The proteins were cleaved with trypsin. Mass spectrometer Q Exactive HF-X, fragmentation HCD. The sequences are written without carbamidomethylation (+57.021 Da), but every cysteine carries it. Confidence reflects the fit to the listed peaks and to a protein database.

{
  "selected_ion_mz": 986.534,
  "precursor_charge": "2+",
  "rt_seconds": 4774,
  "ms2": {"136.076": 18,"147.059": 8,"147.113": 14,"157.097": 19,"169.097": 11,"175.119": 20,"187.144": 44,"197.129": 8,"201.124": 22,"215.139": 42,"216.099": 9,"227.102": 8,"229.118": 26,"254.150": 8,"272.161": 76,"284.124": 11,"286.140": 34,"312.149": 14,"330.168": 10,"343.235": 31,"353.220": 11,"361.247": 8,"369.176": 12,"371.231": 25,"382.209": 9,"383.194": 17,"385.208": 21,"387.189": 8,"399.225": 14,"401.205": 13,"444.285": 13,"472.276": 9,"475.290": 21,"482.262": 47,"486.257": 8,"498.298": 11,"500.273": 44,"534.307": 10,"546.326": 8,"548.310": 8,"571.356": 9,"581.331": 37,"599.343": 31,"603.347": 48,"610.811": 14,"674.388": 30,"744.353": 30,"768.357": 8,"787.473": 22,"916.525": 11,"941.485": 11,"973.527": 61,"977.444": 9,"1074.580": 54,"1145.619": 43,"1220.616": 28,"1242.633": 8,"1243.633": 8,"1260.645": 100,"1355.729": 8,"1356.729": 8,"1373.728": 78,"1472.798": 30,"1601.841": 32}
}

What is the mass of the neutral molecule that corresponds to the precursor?
That works out to 1971.053 Da: (m/z − 1.00728) × 2.

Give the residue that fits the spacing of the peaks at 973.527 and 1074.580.
The gap equals 101.053 and corresponds to threonine (T), which has a residue mass of 101.048.

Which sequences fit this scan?
TLGVEVIDATGELAGANTIK - 99%

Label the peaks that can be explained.
147.113,y1
361.247,y3
475.290,y4
546.326,y5
603.347,y6
674.388,y7
787.473,y8
973.527,y10
1074.580,y11
1145.619,y12
1260.645,y13
1373.728,y14
1472.798,y15
1601.841,y16
215.139,b2
272.161,b3
371.231,b4
500.273,b5
599.343,b6
343.235,y3-H2O
1242.633,y13-H2O
1355.729,y14-H2O
197.129,b2-H2O
254.150,b3-H2O
353.220,b4-H2O
482.262,b5-H2O
581.331,b6-H2O
187.144,a2
472.276,a5
157.097,GV internal
201.124,VE-CO internal
216.099,NT internal
229.118,VE internal
286.140,GVE internal
385.208,GVEV internal
399.225,LGVE internal
401.205,IDAT internal
1243.633,y13-H2O+i
1356.729,y14-H2O+i

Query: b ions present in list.
b2, b3, b4, b5 and b6.

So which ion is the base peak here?
The ion observed at m/z 1260.645 is y13. It represents the last 13 residues (DATGELAGANTIK), charge 1+.